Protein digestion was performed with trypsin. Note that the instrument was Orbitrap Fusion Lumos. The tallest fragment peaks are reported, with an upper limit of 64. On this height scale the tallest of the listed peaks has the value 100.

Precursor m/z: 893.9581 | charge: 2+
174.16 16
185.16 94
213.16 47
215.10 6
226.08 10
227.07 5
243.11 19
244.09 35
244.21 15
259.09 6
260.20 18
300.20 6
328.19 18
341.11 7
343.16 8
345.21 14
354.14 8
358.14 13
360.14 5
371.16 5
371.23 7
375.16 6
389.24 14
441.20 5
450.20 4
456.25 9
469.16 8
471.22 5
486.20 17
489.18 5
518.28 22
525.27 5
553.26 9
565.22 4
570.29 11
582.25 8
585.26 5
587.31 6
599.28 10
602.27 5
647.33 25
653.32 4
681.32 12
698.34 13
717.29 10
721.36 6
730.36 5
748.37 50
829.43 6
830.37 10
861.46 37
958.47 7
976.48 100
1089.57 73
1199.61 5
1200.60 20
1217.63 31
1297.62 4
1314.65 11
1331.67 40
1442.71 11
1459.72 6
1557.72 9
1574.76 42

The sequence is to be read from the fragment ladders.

The neutral mass is 1785.902 Da for the 2+ precursor at m/z 893.9581.

The y ladder begins at 19.018 (water plus a proton) and is read from the C-terminus:
y2 260.20: +241.18 = a gap (could be K + L/I, in either order)
y3 389.24: +129.04 = E
y4 518.28: +129.04 = E
y5 647.33: +129.05 = E
y6 748.37: +101.04 = T
y7 861.46: +113.09 = L/I
y8 976.48: +115.02 = D
y9 1089.57: +113.09 = L/I
y10 1217.63: +128.06 = Q
y11 1331.67: +114.04 = N
y12 1459.72: +128.05 = Q
y13 1574.76: +115.04 = D
MH+ minus the last y ion: 212.15 = a gap (could be L/I + V, in either order)

Take a proton (1.007) as the start and read the b series from the N-terminus:
b2 213.16: +212.15 = a gap (could be L/I + V, in either order)
b3 328.19: +115.03 = D
b4 456.25: +128.06 = Q
b5 570.29: +114.04 = N
b6 698.34: +128.05 = Q

These steps get as far as <212.15>DQNQLDLTEEE<241.18>, leaving the gaps open. L stands for leucine or isoleucine, which have the same mass.

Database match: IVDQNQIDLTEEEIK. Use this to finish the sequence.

IV accounts for the 212.15 gap (calc. 212.152).
IK accounts for the 241.18 gap (calc. 241.179).
The whole peptide comes to 1785.900 Da, against 1785.902 measured.

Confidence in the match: 0.99
Explained peaks:
- 185.16: a2
- 213.16: b2
- 215.10: int VD
- 243.11: int QN
- 244.09: int DQ
- 259.09: int EE
- 260.20: y2
- 328.19: b3
- 343.16: int VDQ
- 358.14: int DQN
- 360.14: int TEE
- 371.16: int QNQ
- 371.23: y3-H2O
- 389.24: y3
- 456.25: b4
- 471.22: int NQID
- 486.20: int DQNQ
- 489.18: int TEEE
- 518.28: y4
- 553.26: b5-NH3
- 570.29: b5
- 647.33: y5
- 681.32: b6-NH3
- 698.34: b6
- 721.36: y12-H2O 2+
- 748.37: y6
- 861.46: y7
- 958.47: y8-H2O
- 976.48: y8
- 1089.57: y9
- 1199.61: y10-H2O
- 1200.60: y10-NH3
- 1217.63: y10
- 1314.65: y11-NH3
- 1331.67: y11
- 1442.71: y12-NH3
- 1459.72: y12
- 1557.72: y13-NH3
- 1574.76: y13